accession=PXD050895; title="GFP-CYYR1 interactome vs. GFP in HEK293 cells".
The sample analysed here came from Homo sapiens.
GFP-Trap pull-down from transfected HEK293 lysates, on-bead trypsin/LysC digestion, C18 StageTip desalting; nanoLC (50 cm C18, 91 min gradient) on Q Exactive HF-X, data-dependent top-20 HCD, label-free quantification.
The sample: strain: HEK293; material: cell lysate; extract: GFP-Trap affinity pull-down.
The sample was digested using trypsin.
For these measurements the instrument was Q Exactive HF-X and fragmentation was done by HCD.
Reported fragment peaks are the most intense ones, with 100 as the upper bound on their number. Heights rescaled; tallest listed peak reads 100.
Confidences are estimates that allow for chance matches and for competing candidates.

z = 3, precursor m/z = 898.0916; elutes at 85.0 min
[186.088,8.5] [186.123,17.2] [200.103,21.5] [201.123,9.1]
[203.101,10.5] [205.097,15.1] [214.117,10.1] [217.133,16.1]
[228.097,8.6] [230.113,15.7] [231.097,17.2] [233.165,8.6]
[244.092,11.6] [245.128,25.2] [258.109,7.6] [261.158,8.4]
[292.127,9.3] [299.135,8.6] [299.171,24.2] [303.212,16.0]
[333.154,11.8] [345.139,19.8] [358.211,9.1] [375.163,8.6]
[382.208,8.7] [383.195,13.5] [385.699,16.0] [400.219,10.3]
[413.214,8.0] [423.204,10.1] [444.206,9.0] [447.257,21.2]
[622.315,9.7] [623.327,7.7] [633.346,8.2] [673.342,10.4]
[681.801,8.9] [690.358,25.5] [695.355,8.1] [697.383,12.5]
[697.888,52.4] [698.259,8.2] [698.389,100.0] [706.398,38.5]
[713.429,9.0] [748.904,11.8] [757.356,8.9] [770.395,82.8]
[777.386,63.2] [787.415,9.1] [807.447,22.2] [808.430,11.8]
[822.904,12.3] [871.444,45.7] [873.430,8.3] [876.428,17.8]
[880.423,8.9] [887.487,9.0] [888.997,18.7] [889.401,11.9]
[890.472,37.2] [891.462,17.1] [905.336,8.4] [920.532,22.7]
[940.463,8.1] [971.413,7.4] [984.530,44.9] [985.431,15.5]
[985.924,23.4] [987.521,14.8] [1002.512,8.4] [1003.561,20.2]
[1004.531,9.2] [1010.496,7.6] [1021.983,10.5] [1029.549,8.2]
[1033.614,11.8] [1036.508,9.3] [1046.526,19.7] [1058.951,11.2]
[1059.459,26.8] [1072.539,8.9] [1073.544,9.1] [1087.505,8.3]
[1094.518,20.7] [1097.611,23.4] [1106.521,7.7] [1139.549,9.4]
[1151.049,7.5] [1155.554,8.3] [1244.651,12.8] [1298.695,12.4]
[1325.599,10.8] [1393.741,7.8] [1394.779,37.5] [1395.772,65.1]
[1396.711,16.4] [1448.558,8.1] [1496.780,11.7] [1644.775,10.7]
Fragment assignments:
  203.10 y3-H2O++
  205.10 b2+
  292.13 b3+
  375.16 b4-H2O+
  385.70 y6++
  423.20 y3+
  673.34 y5+
  706.40 y6-CH4SO+
  770.40 y6+
  807.45 y7-CH4SO+
  871.44 y7+
  920.53 y8-CH4SO+
  940.46 y16++
  984.53 y8+
  1021.98 y17++
  1033.61 y9-CH4SO+
  1097.61 y9+
  1448.56 b13+
Leading candidate: FGSTQEYEACFGQFILTPHIM[+15.9949]TR (confidence 0.99)
Modified residues: oxidation on M21; Elemental formula: C121H178N30O36S2; Explained intensity: 24%; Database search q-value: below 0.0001; Observed mass: 2691.253 Da